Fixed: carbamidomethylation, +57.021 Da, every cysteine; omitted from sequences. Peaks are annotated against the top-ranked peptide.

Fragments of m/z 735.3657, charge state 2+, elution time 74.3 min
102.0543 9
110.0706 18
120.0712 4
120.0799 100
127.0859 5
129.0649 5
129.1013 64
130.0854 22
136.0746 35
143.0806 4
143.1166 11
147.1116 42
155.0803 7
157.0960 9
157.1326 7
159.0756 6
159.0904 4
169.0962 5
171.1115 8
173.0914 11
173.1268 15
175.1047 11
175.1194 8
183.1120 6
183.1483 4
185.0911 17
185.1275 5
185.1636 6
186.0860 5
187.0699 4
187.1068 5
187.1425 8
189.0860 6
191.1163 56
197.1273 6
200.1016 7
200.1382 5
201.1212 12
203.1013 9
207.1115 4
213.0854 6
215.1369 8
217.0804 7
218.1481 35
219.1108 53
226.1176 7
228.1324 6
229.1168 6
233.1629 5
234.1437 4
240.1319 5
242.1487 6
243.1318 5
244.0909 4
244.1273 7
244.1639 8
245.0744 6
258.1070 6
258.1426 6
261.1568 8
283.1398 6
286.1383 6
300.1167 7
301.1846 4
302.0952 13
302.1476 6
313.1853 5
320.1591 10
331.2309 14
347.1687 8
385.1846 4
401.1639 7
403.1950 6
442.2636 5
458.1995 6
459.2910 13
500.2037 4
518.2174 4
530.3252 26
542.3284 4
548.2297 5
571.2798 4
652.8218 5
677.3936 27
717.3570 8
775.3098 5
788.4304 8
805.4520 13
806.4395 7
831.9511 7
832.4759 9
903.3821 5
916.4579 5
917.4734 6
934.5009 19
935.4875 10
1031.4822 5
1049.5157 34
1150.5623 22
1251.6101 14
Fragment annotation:
147.1116	y1
218.1481	y2
331.2309	y3
459.2910	y4
530.3252	y5
677.3936	y6
805.4520	y7
934.5009	y8
1049.5157	y9
1150.5623	y10
1251.6101	y11
219.1108	b2
320.1591	b3
129.1013	y1-H2O
130.0854	y1-NH3
200.1382	y2-H2O
201.1212	y2-NH3
442.2636	y4-NH3
788.4304	y7-NH3
917.4734	y8-NH3
652.8218	y12-H2O++
302.1476	b3-H2O
403.1950	b4-H2O
518.2174	b5-H2O
191.1163	a2
155.0803	internal-AT-H2O
157.1326	internal-IA-CO
173.0914	internal-AT
175.1047	internal-TT-CO
185.0911	internal-TT-H2O
185.1275	internal-IA
189.0860	internal-TD-CO
200.1016	internal-AQ
203.1013	internal-TT
217.0804	internal-TD
242.1487	internal-QI
245.0744	internal-DE
258.1070	internal-EQ
313.1853	internal-AQI
347.1687	internal-QFA
102.0543	imm. E
120.0799	imm. F
Shortlist:
1. FATTDEQFAQIAK: confident
Mods: none | Elemental formula: C66H100N16O22 | Calculated mass: 1468.7198 Da | Backbone bonds with an ion: 11 of 12 | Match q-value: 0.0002 | Measured neutral mass: 1468.717 Da | Order not shown by the fragments: F1-A2

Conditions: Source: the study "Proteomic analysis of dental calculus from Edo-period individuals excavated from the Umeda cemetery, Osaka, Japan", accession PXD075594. Recorded for this sample: organism: Homo sapiens; material: dental calculus (archaeological). Protease for the digest: trypsin. Fragmentation was carried out by HCD, with Q Exactive Plus as the instrument.